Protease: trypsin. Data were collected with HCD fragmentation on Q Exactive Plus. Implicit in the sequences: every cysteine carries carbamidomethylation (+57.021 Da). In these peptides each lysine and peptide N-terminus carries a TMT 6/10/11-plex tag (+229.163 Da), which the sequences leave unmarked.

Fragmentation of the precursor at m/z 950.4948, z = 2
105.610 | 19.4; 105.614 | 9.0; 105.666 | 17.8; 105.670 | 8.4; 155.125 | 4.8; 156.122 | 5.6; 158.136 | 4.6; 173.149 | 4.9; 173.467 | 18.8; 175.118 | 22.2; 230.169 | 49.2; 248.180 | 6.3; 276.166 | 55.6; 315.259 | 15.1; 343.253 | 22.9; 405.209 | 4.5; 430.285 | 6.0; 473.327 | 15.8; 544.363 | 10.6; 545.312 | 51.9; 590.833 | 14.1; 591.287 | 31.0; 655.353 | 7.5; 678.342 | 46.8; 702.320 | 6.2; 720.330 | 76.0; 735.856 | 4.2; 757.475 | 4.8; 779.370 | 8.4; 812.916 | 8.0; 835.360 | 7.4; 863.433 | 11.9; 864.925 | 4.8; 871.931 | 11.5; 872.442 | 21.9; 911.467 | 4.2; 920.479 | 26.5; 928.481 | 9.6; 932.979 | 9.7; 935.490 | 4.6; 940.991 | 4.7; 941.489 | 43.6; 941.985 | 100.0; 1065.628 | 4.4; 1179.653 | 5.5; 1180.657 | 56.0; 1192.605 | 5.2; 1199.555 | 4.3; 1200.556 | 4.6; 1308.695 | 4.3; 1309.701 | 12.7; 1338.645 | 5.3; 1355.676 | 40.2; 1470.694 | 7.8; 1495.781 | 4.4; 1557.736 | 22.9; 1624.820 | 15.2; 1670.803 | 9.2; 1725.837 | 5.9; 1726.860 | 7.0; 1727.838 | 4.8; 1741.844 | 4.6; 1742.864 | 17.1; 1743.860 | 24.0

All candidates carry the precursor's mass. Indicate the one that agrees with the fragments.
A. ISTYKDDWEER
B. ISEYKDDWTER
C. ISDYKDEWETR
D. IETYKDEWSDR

Choice C, ISDYKDEWETR. Matched b and y ions: 8 for A, 13 for B, 25 for C and 5 for D.

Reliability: 99%
Fragment annotation: y1+ 175.12, cleaved tag 230.17, y2+ 276.17, a1+ 315.26, b1+ 343.25, y3+ 405.21, b2+ 430.29, b3+ 545.31, b6++ 590.83, y4+ 591.29, b7++ 655.35, y8++ 678.34, y5-H2O+ 702.32, y5+ 720.33, y9++ 735.86, y10++ 779.37, b9++ 812.92, y6+ 835.36, b10++ 863.43, precursor-H2O++ 941.49, precursor-NH3++ 941.99, b5+ 1065.63, b6+ 1180.66, y7+ 1192.61, b7+ 1309.70, y8-NH3+ 1338.65, y8+ 1355.68, y9+ 1470.69, b8+ 1495.78, y10+ 1557.74, b9+ 1624.82